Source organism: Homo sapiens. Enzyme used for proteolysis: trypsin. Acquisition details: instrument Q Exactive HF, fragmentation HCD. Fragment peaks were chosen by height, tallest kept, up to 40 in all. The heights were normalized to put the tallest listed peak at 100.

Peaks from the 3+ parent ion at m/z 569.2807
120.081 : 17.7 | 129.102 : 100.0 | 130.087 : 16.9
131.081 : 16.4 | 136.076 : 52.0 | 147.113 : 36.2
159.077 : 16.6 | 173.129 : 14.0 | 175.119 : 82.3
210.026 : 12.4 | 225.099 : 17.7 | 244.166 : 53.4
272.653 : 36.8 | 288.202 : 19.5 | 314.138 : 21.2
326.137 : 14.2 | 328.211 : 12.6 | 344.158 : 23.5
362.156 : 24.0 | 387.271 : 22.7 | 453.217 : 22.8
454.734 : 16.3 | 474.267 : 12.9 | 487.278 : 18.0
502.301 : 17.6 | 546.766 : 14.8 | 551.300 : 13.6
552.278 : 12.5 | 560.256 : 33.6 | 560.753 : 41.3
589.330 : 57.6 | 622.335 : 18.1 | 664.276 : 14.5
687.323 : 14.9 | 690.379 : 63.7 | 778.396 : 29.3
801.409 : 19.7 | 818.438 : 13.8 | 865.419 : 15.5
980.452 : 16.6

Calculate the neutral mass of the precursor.
1704.820 Da, found by subtracting 1.00728 from the m/z and multiplying the difference by 3.

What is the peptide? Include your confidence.
1. HSHPLDSNQTSDVLR | 0.99

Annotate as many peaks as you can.
ion	m/z
y1+	175.119
b2+	225.099
y2+	288.202
b6++	344.158
b3+	362.156
y3+	387.271
y4+	502.301
y5+	589.330
b6+	687.323
y6+	690.379
y7-NH3+	801.409
y7+	818.438

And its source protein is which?
Mediator of RNA polymerase II transcription subunit 13 (MED13, Q9UHV7), residues 2117 to 2131.